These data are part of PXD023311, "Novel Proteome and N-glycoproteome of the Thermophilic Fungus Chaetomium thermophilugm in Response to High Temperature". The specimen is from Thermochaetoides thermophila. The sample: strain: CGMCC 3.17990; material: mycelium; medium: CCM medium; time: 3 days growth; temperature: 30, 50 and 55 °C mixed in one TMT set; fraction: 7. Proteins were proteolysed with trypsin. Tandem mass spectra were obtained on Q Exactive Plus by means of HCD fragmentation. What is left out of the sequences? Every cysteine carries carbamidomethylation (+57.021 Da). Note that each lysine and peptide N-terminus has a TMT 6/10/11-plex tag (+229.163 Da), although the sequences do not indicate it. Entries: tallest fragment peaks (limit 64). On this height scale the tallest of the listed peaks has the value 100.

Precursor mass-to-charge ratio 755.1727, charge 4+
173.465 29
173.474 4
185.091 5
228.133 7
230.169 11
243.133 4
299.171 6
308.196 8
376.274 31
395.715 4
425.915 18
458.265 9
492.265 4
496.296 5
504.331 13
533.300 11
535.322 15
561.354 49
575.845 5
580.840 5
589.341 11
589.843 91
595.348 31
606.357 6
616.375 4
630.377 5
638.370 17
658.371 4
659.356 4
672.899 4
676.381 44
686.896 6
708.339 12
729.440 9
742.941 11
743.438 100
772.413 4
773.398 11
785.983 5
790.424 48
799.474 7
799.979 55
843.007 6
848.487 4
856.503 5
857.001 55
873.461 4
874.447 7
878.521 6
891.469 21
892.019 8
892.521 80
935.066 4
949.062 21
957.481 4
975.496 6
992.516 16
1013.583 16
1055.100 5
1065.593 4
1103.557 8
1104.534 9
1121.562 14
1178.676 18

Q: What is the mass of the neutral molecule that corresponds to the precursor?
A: Evaluating 4 × (m/z − 1.00728) gives 3016.662 Da.

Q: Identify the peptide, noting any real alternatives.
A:
- FDTDKLPPILNALETTNN[+0.9840]GQK	firm

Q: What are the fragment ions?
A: 228.133 -> int LN, 230.169 -> intact tag, 243.133 -> int LE, 299.171 -> int LNA, 308.196 -> int LPP, 376.274 -> y1, 395.715 -> y5²⁺, 492.265 -> b2, 504.331 -> y2, 533.300 -> b5²⁺, 535.322 -> int PPILN, 561.354 -> y3, 580.840 -> b6-H2O²⁺, 589.843 -> b6²⁺, 606.357 -> int PPILNA, 638.370 -> b7²⁺, 658.371 -> y4-H2O, 659.356 -> y4-NH3, 676.381 -> y4, 686.896 -> b8²⁺, 708.339 -> b4, 743.438 -> b9²⁺, 773.398 -> y5-NH3, 790.424 -> y5, 799.979 -> b10²⁺, 848.487 -> b11-NH3²⁺, 857.001 -> b11²⁺, 873.461 -> y6-H2O, 874.447 -> y6-NH3, 891.469 -> y6, 892.521 -> b12²⁺, 949.062 -> b13²⁺, 975.496 -> y7-NH3, 992.516 -> y7, 1013.583 -> b14²⁺, 1055.100 -> b15-H2O²⁺, 1065.593 -> b5, 1103.557 -> y8-H2O, 1104.534 -> y8-NH3, 1121.562 -> y8, 1178.676 -> b6

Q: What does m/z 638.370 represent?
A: m/z 638.370 is labelled b7²⁺, which refers to the first 7 residues (FDTDKLP), charge 2+.

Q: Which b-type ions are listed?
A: b2, b4, b5, b6, b7, b8, b9, b10, b11, b12, b13 and b14.